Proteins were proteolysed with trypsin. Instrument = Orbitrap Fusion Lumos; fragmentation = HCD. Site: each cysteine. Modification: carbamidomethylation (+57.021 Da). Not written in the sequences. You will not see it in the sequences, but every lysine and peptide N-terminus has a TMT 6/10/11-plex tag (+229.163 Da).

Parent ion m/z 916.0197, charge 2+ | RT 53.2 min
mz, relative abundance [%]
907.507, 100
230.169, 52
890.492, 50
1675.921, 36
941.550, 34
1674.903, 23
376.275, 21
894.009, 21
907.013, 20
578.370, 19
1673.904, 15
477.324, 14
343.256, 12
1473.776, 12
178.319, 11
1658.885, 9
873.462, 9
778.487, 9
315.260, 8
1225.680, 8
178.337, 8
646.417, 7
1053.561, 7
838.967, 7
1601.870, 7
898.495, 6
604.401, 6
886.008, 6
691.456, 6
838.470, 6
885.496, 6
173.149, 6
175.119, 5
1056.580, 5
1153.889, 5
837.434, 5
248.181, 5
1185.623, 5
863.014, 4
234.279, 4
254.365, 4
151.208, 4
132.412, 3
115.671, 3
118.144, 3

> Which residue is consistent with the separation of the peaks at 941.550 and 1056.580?
The match is aspartate (D): gap 115.030, residue mass 115.027.

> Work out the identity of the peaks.
376.275 is y1 +K; 477.324 is y2 +T; 578.370 is y3 +T; 691.456 is y4 +I; 778.487 is y5 +S; 941.550 is y6 +Y; 1056.580 is y7 +D; 1185.623 is y8 +E; 343.256 is b1 +I; 646.417 is b3 +FR; 890.492 is b5 +ED; 1053.561 is b6 +Y; 873.462 is b5-NH3; 315.260 is a1; 907.013 is prec-H2O^2+; 907.507 is prec-NH3^2+; 230.169 is cleaved tag

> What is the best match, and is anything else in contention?
1. IFREDYSITTK: confident, 99%